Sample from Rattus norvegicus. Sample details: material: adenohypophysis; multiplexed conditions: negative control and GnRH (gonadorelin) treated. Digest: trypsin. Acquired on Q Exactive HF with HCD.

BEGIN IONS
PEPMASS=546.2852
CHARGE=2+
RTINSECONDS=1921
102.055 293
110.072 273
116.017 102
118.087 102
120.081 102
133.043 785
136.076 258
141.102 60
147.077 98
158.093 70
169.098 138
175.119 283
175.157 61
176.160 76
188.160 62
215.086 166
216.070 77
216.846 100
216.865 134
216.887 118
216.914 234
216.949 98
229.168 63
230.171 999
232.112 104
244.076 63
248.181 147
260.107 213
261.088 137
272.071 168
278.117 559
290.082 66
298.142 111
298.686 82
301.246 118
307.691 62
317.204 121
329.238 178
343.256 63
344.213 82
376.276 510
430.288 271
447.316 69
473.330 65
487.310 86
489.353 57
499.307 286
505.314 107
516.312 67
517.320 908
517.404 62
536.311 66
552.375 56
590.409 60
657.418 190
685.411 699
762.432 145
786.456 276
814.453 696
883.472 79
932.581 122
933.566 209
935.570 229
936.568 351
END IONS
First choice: [+229.1629]-SLSPAEC[+57.0215]V
Posterior probability: 0.99
Modifications: a TMT 6/10/11-plex tag on the N-terminus and carbamidomethylation on C7
Chemical formula: C43[13C]4H79N10[15N]O16S
Monoisotopic mass: 1090.5532 Da
Precursor mass error: +2.5 ppm
Matched intensity: 51%
Bond coverage: 6 of 7
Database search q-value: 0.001
Neutral mass: 1090.556 Da
Order taken from the database: P4-A5
Peaks accounted for: 102.055 immonium E, 118.087 y1, 133.043 immonium C(cam), 230.171 tag ion, 260.107 y2-H2O, 278.117 y2, 298.142 int. PAE, 317.204 b1, 430.288 b2, 499.307 b3-H2O, 517.320 b3, 657.418 a5, 685.411 b5, 786.456 a6, 814.453 b6